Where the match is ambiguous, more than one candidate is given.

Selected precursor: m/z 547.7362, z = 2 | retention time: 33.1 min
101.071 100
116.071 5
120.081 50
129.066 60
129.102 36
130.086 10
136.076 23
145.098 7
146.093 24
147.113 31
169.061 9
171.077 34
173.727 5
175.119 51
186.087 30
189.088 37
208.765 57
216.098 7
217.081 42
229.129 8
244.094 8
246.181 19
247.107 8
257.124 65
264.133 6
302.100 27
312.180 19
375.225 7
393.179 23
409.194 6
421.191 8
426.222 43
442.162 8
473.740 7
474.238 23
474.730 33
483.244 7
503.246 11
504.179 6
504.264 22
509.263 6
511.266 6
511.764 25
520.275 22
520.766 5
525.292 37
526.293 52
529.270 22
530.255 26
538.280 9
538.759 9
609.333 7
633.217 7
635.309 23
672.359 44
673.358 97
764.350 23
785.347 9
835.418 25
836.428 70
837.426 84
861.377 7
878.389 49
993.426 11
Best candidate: TDNEMEEVK (prob. 99%)
Modifications: none
Calculated mass: 1093.4598 Da
Share of listed intensity explained: 20%
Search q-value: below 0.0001
Protein: DNA gyrase subunit B (gyrB, A0A3S6QLJ1)
Protein positions: 2-10
Species: Liquorilactobacillus hordei
Explained peaks:
  129.10 y1-H2O
  130.09 y1-NH3
  147.11 y1
  189.09 a2
  217.08 b2
  246.18 y2
  375.23 y3
  442.16 b4-H2O
  504.26 y4
  635.31 y5
  764.35 y6
  861.38 y7-NH3
  878.39 y7
  993.43 y8
Further peaks fit a co-eluting peptide: AGQYFVNHR (2+), giving b2 129.07, y1 175.12, b3 257.12, y2 312.18, y3 426.22, y4 525.29, y5 672.36, y6 835.42

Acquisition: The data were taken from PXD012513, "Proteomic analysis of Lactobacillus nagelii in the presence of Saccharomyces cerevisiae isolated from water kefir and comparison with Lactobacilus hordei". Conditions of this sample: organism: Liquorilactobacillus hordei; strain: TMW 1.1822; material: whole culture cells; treatment: none (single culture); time: 10 hour; medium: water kefir medium. Proteins were proteolysed with trypsin. Mass spectrometer: Q Exactive HF. Fragmentation method: HCD.